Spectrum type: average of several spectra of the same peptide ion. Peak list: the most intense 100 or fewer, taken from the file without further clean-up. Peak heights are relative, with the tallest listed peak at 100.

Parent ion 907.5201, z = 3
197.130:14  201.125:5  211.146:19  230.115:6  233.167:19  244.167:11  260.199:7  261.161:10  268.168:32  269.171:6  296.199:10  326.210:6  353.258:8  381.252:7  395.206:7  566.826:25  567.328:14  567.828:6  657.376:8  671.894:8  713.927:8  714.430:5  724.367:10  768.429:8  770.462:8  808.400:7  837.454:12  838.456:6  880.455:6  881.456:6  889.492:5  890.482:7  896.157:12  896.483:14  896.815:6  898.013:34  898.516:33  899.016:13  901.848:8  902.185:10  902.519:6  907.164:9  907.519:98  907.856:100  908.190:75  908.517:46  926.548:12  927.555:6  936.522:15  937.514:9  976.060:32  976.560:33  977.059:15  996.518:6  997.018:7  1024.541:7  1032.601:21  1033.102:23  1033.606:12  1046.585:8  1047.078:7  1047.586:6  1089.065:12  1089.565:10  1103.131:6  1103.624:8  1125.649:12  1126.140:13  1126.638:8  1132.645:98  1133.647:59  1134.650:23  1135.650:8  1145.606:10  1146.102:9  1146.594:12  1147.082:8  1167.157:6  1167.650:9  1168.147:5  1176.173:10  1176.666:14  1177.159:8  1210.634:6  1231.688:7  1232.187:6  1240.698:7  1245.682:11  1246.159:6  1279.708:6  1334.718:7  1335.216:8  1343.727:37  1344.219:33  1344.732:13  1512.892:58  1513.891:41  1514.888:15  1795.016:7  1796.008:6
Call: KLQTWIGVPGVDQSRIEALIQQLK
Estimated probability: 99%
Other possibilities: none in contention
Chemical formula: C123H206N34O35; Monoisotopic mass: 2719.5385 Da; Matched intensity: 47%; From protein: Cell division protein ZapD (zapD, P36680); Order not shown by the fragments: K1-Q3, G7-V8, P9-D12, Q13-L19, L23-K24
Assignments: y2 260.199; y12^2 713.927; y16 1795.016; y16^2 898.013; y18^2 976.060; y19^2 1032.601; y20^2 1125.649; y21^2 1176.173; b5 657.376; b6 770.462; b8 926.548; b19^2 1046.585; b20^2 1103.131; b21^2 1167.157; y16-NH3^2 889.492; y22-NH3^2 1231.688; precursor-NH3^3 901.848; precursor^3 907.519; y12^2+i 714.430; y16^2+i 898.516; y16^2+2i 899.016; precursor-NH3^3+i 902.185; precursor-NH3^3+2i 902.519; precursor^3+i 907.856; precursor^3+2i 908.190; precursor^3+3i 908.517; b8+i 927.555; y18^2+i 976.560; y18^2+2i 977.059; y19^2+i 1033.102; y19^2+2i 1033.606; b19^2+i 1047.078; b19^2+2i 1047.586; b20^2+i 1103.624; y20^2+i 1126.140; y20^2+2i 1126.638; b21^2+i 1167.650; b21^2+2i 1168.147; y21^2+i 1176.666; y21^2+2i 1177.159; y22-NH3^2+i 1232.187; y16+i 1796.008

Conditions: Species sampled: Escherichia coli. Spectra were acquired by HCD fragmentation.